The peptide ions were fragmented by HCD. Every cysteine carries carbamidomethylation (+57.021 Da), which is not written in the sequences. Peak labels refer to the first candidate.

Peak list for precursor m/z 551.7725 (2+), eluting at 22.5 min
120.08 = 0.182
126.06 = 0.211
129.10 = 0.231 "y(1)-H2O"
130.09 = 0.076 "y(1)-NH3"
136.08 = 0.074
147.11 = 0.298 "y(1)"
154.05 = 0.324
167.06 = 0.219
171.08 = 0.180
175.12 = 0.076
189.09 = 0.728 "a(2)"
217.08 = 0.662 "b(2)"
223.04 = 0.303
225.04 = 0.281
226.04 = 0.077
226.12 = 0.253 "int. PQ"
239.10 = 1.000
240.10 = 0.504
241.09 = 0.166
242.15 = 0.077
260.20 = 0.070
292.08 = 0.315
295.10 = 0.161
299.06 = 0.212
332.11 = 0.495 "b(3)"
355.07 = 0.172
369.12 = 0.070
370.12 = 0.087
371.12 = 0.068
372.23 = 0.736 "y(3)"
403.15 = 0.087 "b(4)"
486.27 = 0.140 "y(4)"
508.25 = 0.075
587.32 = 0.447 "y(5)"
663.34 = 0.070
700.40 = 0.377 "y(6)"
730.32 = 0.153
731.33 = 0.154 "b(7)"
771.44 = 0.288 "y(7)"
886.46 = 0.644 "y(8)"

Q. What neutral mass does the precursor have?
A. Multiplying (m/z − 1.00728) by 2 gives a neutral mass of 1101.530 Da.

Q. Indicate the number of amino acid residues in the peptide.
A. 10 residues in total.

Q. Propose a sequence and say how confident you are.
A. SEDALTNPQK
P(correct): 99%

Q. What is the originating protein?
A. Cotranscriptional regulator ARB2A (ARB2A, Q8WUF8), residues 140 to 149.

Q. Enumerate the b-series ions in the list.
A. b2, b3, b4 and b7.

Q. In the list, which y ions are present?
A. y1, y3, y4, y5, y6, y7 and y8.

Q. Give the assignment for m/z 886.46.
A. That's y(8) at m/z 886.46, in other words the last 8 residues (DALTNPQK), charge 1+.